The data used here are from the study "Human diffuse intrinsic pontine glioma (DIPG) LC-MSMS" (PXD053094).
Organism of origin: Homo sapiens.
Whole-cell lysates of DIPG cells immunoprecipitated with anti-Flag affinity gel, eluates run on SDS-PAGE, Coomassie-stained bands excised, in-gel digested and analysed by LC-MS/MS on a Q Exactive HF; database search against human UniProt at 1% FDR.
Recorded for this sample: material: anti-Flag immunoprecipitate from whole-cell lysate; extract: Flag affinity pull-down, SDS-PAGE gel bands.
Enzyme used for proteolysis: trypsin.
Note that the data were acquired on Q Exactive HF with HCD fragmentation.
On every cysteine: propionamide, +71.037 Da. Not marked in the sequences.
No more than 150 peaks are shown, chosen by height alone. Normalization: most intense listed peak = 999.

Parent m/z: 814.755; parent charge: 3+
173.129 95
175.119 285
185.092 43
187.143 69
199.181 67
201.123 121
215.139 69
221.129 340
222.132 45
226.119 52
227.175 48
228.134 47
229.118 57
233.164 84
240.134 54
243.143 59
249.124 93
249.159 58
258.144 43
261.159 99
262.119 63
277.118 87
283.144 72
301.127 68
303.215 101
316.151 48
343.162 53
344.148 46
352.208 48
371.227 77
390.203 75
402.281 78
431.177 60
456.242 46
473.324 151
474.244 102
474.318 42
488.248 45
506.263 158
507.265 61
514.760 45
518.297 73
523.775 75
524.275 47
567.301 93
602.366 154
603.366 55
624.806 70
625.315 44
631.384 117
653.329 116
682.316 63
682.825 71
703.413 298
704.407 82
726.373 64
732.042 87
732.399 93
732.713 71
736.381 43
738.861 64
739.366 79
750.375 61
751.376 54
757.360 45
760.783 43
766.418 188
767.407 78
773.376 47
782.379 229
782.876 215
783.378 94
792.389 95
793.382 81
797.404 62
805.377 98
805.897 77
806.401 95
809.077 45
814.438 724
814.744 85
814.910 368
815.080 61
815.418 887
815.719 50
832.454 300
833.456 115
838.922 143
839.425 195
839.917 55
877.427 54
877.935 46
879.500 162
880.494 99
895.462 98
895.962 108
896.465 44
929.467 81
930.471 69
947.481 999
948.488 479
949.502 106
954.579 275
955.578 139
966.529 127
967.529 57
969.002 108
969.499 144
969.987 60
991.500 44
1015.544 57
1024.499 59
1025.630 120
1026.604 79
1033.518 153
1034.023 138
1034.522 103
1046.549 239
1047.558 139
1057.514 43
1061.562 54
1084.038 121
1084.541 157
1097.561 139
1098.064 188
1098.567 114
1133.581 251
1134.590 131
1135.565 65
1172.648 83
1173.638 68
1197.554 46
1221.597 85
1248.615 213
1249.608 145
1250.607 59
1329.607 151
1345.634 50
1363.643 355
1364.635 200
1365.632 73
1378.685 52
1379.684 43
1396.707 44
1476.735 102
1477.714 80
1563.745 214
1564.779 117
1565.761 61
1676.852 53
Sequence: TFKEFLLSLDDSVDETEAVKR
Estimated probability: 99%
Chemical formula: C108H172N26O38 | Intensity explained: 63% | Cleavages seen: 19 of 20 | Source protein: Serrate RNA effector molecule homolog (SRRT, Q9BXP5) | Position in protein: 151-171 | Protein's organism: Homo sapiens | Order not shown by the fragments: T1-F2
Marked peaks:
ion	m/z
int. LS-CO	173.129
y1	175.119
int. LL-CO	199.181
int. LS	201.123
a2	221.129
a2 iso1	222.132
int. LL	227.175
int. LD	229.118
int. FL-CO	233.164
int. KE-H2O	240.134
b2	249.124
int. KE	258.144
int. FL	261.159
int. EF	277.118
y2	303.215
int. SLD	316.151
int. LDD	344.148
y6++	352.208
int. EFL	390.203
y3	402.281
int. SLDD	431.177
y4	473.324
y8++	474.244
b4-H2O	488.248
b4	506.263
b4 iso1	507.265
int. KEFL	518.297
y9++	523.775
y9++ iso1	524.275
y10++	567.301
y5	602.366
y5 iso1	603.366
y11++	624.806
b5	653.329
y12++	682.316
y6	703.413
y19+++	732.042
y13++	738.861
y13++ iso1	739.366
b6	766.418
y14-H2O++	773.376
y14++	782.379
y14++ iso1	782.876
y14++ iso2	783.378
b14++	805.897
b14++ iso1	806.401
prec-NH3+++	809.077
y7	832.454
y7 iso1	833.456
y15++	838.922
y15++ iso1	839.425
b7	879.500
y16++	895.462
y16++ iso1	895.962
y16++ iso2	896.465
y8-H2O	929.467
y8-H2O iso1	930.471
y8	947.481
y8 iso1	948.488
b8	966.529
b8 iso1	967.529
y17++	969.002
y17++ iso1	969.499
y18-H2O++	1024.499
y18++	1033.518
y18++ iso1	1034.023
y18++ iso2	1034.522
y9	1046.549
y9 iso1	1047.558
y19++	1097.561
y19++ iso1	1098.064
y19++ iso2	1098.567
y10	1133.581
y10 iso1	1134.590
y11	1248.615
y11 iso1	1249.608
y11 iso2	1250.607
y12-H2O	1345.634
y12	1363.643
y12 iso1	1364.635
y12 iso2	1365.632
b12-H2O	1378.685
b12-H2O iso1	1379.684
b12	1396.707
y13	1476.735
y14	1563.745
y15	1676.852